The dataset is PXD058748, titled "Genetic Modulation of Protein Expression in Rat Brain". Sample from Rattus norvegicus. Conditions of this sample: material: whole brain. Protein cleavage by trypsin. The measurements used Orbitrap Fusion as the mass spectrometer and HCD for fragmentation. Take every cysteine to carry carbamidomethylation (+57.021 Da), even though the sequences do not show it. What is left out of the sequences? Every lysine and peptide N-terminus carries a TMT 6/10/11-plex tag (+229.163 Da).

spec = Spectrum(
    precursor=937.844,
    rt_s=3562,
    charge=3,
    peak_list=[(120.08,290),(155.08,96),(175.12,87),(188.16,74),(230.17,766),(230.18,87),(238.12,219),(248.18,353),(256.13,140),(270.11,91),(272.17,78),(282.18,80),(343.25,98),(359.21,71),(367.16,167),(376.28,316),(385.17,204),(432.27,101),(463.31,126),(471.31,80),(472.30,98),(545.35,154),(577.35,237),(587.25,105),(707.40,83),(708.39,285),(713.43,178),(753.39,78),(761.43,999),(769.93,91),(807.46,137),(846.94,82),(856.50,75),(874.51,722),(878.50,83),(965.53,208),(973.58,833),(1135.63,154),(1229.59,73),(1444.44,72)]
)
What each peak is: y1 +K (376.28), y2 +S (463.31), y3 +N (577.35), y4 +M (708.39), y5 +V (807.46), y6 +A (878.50), y7 +S (965.53), y9 +GI (1135.63), b2 +TT (432.27), b3 +L (545.35), b5 +TD (761.43), b6 +L (874.51), b7 +V (973.58), b6-H2O (856.50), int PG (155.08), int PGT-H2O (238.12), int PGT (256.13), int PGTE (385.17), cleaved tag (230.17)
Ranking:
1) TTLTDLVPGTEYGVGISAVMNSK	0.99
Mods: only the fixed ones
Explained intensity: 71%
Neutral mass: 2810.510 Da
Order not shown by the fragments: T1-T2, T4-D5, P8-V14, G15-I16